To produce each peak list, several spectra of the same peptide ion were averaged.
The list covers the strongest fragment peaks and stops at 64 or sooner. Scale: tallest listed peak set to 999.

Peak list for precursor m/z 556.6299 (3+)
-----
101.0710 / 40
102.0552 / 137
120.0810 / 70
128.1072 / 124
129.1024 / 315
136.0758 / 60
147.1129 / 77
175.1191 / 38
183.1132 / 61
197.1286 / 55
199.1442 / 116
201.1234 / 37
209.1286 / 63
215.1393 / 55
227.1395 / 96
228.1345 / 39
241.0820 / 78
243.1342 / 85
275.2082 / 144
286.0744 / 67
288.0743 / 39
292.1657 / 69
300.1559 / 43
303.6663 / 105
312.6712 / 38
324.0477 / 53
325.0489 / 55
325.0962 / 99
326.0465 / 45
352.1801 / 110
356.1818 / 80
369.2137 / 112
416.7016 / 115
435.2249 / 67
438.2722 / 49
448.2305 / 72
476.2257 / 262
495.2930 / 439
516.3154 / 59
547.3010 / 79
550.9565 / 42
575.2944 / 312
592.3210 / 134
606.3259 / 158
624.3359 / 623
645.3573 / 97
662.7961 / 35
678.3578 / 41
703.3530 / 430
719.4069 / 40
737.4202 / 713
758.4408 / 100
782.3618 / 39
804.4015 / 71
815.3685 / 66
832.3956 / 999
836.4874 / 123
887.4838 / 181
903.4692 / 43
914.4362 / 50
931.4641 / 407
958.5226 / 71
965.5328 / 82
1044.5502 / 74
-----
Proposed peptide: E(pyro)LNHVQEVLEGYKK
Estimated probability: 99%
Other candidates: none close
Intensity explained: 78%
Bonds covered: 10 of 13
Order not shown by the fragments: E1-H4
Fragment annotation: 101.0710 Q immonium | 102.0552 E immonium | 129.1024 y1-H2O+ | 136.0758 Y immonium | 147.1129 y1+ | 197.1286 a2+ | 215.1393 internal LE-CO | 228.1345 internal LN | 243.1342 internal LE | 275.2082 y2+ | 292.1657 internal YK | 300.1559 internal LEG | 303.6663 y5-H2O++ | 312.6712 y5++ | 352.1801 b6++ | 369.2137 y6++ | 416.7016 b7++ | 438.2722 y3+ | 448.2305 a4+ | 476.2257 b4+ | 495.2930 y4+ | 547.3010 y9++ | 550.9565 p-NH3+++ | 575.2944 b5+ | 606.3259 y5-H2O+ | 624.3359 y5+ | 703.3530 b6+ | 719.4069 y6-H2O+ | 737.4202 y6+ | 804.4015 a7+ | 815.3685 b7-NH3+ | 832.3956 b7+ | 836.4874 y7+ | 903.4692 a8+ | 914.4362 b8-NH3+ | 931.4641 b8+ | 965.5328 y8+ | 1044.5502 b9+

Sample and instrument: Material from Homo sapiens was analysed. The fragments were produced by HCD.